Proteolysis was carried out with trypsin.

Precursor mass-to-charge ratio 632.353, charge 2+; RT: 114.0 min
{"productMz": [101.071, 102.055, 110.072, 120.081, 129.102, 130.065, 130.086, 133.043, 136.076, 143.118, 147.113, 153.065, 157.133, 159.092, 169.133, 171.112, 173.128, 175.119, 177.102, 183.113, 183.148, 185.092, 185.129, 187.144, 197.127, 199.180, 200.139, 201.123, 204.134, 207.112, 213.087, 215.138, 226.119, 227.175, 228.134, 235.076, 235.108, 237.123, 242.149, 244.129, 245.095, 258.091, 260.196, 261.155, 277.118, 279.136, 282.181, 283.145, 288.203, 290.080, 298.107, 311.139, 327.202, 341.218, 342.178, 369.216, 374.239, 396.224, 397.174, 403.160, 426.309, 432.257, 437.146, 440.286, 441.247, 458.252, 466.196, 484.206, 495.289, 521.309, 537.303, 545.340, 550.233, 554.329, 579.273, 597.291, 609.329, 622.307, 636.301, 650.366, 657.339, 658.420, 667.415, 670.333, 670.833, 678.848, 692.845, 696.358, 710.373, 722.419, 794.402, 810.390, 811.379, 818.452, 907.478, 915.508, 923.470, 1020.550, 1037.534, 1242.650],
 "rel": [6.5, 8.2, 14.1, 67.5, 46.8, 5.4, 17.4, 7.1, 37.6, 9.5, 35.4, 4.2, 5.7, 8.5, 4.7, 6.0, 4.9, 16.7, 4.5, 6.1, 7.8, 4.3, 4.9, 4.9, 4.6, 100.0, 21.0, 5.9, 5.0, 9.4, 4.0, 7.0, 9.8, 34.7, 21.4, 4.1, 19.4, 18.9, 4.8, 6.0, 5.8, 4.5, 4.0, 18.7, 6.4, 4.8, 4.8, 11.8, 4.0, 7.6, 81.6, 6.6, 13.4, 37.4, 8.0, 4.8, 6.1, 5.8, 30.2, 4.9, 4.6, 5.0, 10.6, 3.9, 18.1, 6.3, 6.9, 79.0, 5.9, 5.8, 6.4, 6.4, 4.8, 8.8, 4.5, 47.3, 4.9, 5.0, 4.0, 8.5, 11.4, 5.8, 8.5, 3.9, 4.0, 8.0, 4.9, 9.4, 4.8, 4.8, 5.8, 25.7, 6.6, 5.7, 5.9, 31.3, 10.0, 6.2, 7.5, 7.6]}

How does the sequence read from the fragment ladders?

Taking the precursor at m/z 632.353 with its charge of 2+, we get a neutral mass of 1262.691 Da.

Series: y; read from: C-terminus; start: water plus a proton (19.018):
y1 147.113: +128.095 = K
y2 298.107: +150.994 = C(+47.98)
y3 397.174: +99.067 = V
y4 484.206: +87.032 = S
y5 597.291: +113.085 = L/I
y6 696.358: +99.067 = V
y ion 1037.534: +341.176 = an unresolved gap
Interval from the last y ion to the full peptide (MH+): 226.16 = a mass that would fit L/I + L/I

b series, reading in from the N-terminus, initial value a proton (1.007):
b2 227.175: +226.168 = a mass that would fit L/I + L/I
b3 341.218: +114.043 = N
b ion 667.415: +326.197 = an unresolved gap

Given the precursor mass, the b ion at 341.218 and the y ion at 696.358 break bonds that are 227.13 apart: a mass that would fit A + R, or L/I + N, or Q + V

Together the steps give [gap 226.168]N[gap 227.13]VLSVC[+47.9847]K, with each open stretch written as its mass. I and L are not distinguished.

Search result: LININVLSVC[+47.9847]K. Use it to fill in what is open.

226.168: LI, 226.168 by calculation
227.13: IN, 227.127 by calculation
Total: 1262.690 Da calculated, 1262.691 Da from the precursor.

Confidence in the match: 0.90
Ion assignments: 129.102 = y(1)-18, 130.086 = y(1)-17, 147.113 = y(1), 173.128 = LS-28 internal, 183.113 = LS-18 internal, 199.180 = a(2), 200.139 = IN-28 internal, 201.123 = LS internal, 227.175 = b(2), 228.134 = IN internal, 298.107 = y(2), 327.202 = INV internal, 341.218 = b(3), 342.178 = NIN internal, 397.174 = y(3), 440.286 = INVL internal, 441.247 = NINV internal, 466.196 = y(4)-18, 484.206 = y(4), 579.273 = y(5)-18, 597.291 = y(5), 667.415 = b(6), 696.358 = y(6), 1037.534 = y(9)